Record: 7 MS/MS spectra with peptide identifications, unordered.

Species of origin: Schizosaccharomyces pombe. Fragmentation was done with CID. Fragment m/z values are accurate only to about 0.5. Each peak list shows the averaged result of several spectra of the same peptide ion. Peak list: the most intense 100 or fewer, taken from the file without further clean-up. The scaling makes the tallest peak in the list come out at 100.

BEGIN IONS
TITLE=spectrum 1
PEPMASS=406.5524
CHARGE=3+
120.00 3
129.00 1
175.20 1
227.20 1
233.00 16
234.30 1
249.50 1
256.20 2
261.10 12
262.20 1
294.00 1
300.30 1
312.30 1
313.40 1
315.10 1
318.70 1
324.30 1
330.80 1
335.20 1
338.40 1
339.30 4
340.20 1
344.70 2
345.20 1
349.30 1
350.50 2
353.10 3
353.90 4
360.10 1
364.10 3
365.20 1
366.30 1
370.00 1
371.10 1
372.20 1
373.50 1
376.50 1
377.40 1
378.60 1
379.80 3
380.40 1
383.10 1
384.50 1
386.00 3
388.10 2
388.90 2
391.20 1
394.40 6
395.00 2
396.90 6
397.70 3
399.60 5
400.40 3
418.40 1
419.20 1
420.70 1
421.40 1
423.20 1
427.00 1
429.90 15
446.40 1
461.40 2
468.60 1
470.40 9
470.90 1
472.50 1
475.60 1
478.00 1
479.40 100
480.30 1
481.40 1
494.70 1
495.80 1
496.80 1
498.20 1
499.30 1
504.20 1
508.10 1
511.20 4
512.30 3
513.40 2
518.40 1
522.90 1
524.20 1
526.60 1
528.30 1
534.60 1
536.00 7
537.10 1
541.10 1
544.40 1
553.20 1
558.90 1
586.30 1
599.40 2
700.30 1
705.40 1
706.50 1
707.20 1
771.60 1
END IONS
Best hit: FLVSATTWHR (prob. 0.99)
Chemical formula: C57H84N16O14
Explained intensity: 54%
Protein: GDP-Man:Man(3)GlcNAc(2)-PP-Dol alpha-1,2-mannosyltransferase (alg11, O74878)
Peak labels: a2 at 233.00 | b2 at 261.10 | y7(2+) at 429.90 | y8-H2O(2+) at 470.40 | y8(2+) at 479.40 | y9(2+) at 536.00 | y4 at 599.40

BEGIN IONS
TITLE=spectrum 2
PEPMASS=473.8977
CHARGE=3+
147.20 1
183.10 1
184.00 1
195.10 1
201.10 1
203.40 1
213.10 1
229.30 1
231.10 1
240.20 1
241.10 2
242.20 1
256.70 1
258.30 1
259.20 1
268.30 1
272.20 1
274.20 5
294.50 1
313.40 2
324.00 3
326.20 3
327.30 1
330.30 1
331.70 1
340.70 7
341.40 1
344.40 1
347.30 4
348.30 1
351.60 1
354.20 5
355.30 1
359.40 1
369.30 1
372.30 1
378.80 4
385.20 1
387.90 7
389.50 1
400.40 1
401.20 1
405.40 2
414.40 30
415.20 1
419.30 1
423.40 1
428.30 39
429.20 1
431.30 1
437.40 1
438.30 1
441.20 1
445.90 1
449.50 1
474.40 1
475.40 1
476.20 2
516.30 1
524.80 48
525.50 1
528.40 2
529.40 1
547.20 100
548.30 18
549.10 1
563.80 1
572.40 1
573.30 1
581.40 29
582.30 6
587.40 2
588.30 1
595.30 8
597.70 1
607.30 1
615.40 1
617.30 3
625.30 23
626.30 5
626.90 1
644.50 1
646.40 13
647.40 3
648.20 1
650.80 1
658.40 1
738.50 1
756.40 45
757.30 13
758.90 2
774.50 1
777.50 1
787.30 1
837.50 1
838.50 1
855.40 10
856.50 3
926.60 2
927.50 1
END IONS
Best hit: EEIDRMVAEAEK (prob. 0.98)
Chemical formula: C58H98N16O23S
Explained intensity: 74%
Protein: Probable heat shock protein ssa2 (ssa2, O59855)
Peak labels: b2-H2O at 241.10 | y5(2+) at 274.20 | y6(2+) at 324.00 | y3 at 347.30 | b3-H2O at 354.20 | b3-H2O iso1 at 355.30 | b6-H2O(2+) at 378.80 | b7-H2O(2+) at 428.30 | y4 at 476.20 | y9(2+) at 524.80 | y5 at 547.20 | y5 iso1 at 548.30 | y10(2+) at 581.40 | b5-H2O at 625.30 | y6 at 646.40 | y6 iso1 at 647.40 | b6-H2O at 756.40 | b6-H2O iso1 at 757.30 | b7-H2O at 855.40 | b7-H2O iso1 at 856.50

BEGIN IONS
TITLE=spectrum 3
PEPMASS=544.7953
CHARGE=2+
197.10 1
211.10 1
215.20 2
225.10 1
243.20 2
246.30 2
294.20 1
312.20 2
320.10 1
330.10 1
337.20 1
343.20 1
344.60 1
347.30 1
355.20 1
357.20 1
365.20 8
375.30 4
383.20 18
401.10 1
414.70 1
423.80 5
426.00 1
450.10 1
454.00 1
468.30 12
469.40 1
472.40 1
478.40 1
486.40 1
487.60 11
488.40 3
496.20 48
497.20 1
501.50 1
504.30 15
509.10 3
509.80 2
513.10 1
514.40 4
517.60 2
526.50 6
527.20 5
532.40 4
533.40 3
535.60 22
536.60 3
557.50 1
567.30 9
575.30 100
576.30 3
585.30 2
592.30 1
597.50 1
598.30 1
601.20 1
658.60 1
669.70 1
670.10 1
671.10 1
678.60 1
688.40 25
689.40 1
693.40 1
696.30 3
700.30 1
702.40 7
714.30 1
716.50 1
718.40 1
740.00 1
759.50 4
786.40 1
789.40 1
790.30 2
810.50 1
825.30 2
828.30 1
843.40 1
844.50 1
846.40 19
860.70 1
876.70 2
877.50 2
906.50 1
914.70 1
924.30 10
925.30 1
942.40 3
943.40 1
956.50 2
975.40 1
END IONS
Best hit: EISAIAEEVK (prob. 0.99)
Chemical formula: C47H81N11O18
Explained intensity: 69%
Protein: Vigilin 1 (vgl1, O59810)
Peak labels: a2 at 215.20 | b2 at 243.20 | y2 at 246.30 | y3 at 375.30 | b4-H2O at 383.20 | y8(2+) at 423.80 | b5-H2O at 496.20 | b5-H2O iso1 at 497.20 | y4 at 504.30 | b5 at 514.40 | precursor-H2O(2+) at 535.60 | b6-H2O at 567.30 | y5 at 575.30 | y5 iso1 at 576.30 | y6 at 688.40 | y6 iso1 at 689.40 | b7-H2O at 696.30 | y7 at 759.50 | y8 at 846.40

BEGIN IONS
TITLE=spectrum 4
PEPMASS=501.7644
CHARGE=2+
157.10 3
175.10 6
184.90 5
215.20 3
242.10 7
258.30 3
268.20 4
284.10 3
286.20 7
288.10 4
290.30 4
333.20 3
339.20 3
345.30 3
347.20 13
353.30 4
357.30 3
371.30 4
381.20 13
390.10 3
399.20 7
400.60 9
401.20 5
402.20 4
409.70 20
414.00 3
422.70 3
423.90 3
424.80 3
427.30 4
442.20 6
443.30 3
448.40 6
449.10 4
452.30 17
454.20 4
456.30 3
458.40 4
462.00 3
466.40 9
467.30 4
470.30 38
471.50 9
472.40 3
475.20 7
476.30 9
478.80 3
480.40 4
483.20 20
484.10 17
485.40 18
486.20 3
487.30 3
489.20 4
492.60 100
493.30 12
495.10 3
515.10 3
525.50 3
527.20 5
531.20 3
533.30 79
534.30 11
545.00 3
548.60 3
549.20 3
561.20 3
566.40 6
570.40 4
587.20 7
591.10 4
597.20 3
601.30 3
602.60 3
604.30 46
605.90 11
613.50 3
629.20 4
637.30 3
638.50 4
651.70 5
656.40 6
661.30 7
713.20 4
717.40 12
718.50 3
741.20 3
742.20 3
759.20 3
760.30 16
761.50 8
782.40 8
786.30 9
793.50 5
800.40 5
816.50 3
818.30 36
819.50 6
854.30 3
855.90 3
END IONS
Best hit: AITLAGEGDR (prob. 0.99)
Chemical formula: C41H71N13O16
Explained intensity: 53%
Protein: ATP-dependent RNA helicase drs1 (drs1, Q09903)
Peak labels: y1 at 175.10 | b3-H2O at 268.20 | b3 at 286.20 | y3 at 347.20 | a4 at 371.30 | b4-H2O at 381.20 | b4 at 399.20 | y8(2+) at 409.70 | b5-H2O at 452.30 | y9(2+) at 466.40 | b5 at 470.30 | y4 at 476.30 | precursor-H2O(2+) at 492.60 | y5 at 533.30 | y5 iso1 at 534.30 | y6 at 604.30 | b7 at 656.40 | y7 at 717.40 | y7 iso1 at 718.50 | y8 at 818.30

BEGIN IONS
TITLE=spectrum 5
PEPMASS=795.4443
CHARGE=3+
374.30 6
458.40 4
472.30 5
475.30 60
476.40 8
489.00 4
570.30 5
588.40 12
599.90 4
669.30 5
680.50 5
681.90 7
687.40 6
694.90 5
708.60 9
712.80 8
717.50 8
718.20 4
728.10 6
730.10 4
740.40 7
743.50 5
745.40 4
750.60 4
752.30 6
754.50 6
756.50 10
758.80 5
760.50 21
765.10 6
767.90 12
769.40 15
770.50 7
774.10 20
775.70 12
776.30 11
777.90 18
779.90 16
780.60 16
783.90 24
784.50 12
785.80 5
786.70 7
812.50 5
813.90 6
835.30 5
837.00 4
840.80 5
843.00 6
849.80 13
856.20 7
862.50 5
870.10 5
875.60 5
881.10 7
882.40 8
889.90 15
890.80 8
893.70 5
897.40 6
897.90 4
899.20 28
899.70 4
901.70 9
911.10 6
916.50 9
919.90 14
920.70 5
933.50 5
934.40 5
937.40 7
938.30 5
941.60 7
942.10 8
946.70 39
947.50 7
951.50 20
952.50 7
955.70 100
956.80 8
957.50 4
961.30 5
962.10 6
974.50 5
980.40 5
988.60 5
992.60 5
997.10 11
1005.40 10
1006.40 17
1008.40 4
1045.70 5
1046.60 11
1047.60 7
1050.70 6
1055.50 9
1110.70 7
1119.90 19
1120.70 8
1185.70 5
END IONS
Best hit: GSIGHLLGAAGAIESVYTVLTVQK (prob. 0.99)
Chemical formula: C107H178N28O33
Explained intensity: 40%
Protein: Putative 3-oxoacyl-[acyl-carrier-protein] synthase, mitochondrial (SPBC887.13c, O94297)
Peak labels: y3 at 374.30 | y4 at 475.30 | y4 iso1 at 476.40 | y5 at 588.40 | y6 at 687.40 | b16-H2O(2+) at 708.60 | b18(2+) at 849.80 | b19(2+) at 899.20 | y18-H2O(2+) at 901.70 | b11-H2O at 916.50 | b20-H2O(2+) at 946.70 | y8 at 951.50 | y8 iso1 at 952.50 | b20(2+) at 955.70 | b21-H2O(2+) at 997.10 | b12 at 1005.40 | b21(2+) at 1006.40 | b22-H2O(2+) at 1046.60 | y9 at 1050.70 | b23(2+) at 1119.90

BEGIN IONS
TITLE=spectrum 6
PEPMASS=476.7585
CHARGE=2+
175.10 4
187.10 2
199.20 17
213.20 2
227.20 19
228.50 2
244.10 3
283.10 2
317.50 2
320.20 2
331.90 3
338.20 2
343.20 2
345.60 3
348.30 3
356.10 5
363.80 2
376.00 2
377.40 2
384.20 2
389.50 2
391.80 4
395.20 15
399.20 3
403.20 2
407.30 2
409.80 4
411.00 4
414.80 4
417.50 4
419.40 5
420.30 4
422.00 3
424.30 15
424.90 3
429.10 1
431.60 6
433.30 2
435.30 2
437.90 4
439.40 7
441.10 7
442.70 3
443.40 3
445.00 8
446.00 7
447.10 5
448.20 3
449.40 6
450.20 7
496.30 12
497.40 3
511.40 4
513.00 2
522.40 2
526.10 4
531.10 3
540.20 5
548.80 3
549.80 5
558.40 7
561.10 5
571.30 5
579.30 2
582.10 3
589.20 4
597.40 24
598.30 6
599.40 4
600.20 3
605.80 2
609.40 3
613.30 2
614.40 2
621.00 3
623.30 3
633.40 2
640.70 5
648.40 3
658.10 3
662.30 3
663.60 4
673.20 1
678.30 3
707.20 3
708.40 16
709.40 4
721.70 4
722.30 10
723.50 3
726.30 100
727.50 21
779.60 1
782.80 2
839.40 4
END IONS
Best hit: IIETTYGR (prob. 0.99)
Chemical formula: C42H69N11O14
Explained intensity: 43%
Protein: Zinc-regulated GTPase metalloprotein activator 1 (zng1, O74310)
Peak labels: y1 at 175.10 | a2 at 199.20 | b2 at 227.20 | b3-H2O at 338.20 | y3 at 395.20 | y4 at 496.30 | y4 iso1 at 497.40 | b5 at 558.40 | y5-H2O at 579.30 | y5 at 597.40 | y5 iso1 at 598.30 | y6-H2O at 708.40 | y6 at 726.30 | y7 at 839.40

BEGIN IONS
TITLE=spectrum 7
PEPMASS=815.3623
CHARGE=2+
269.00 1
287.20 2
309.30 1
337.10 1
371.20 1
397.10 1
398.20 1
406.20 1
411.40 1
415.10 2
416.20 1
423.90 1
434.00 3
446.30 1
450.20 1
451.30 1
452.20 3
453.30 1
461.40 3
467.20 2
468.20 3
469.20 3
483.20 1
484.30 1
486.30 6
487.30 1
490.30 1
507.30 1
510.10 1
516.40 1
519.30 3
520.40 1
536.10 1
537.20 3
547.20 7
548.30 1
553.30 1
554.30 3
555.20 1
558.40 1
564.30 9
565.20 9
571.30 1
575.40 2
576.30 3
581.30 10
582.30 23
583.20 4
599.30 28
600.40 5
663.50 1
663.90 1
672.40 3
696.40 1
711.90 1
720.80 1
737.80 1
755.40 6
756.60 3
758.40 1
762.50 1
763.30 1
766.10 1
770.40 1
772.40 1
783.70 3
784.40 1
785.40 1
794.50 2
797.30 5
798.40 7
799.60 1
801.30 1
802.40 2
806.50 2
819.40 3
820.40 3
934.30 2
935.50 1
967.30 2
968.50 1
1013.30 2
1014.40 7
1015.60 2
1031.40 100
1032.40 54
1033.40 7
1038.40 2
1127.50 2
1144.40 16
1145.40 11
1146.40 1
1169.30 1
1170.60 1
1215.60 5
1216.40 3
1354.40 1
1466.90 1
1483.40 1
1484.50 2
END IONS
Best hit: DGNQALPDPM[Oxidation]NGQEK (prob. 0.99)
Chemical formula: C65H104N20O27S
Explained intensity: 68%
Protein: 2-isopropylmalate synthase (leu3, O59736)
Peak labels: y4 at 461.40 | b5-H2O at 468.20 | b5-NH3 at 469.20 | b5 at 486.30 | b5 iso1 at 487.30 | b6-H2O at 581.30 | b6-NH3 at 582.30 | b6-NH3 iso1 at 583.20 | b6 at 599.30 | b6 iso1 at 600.40 | y12(2+) at 672.40 | b8-NH3 at 794.50 | precursor-H2O(2+) at 806.50 | y7 at 819.40 | y8 at 934.30 | y9-NH3 at 1014.40 | y9-NH3 iso1 at 1015.60 | y9 at 1031.40 | y9 iso1 at 1032.40 | y10 at 1144.40 | y10 iso1 at 1145.40 | y11 at 1215.60 | y11 iso1 at 1216.40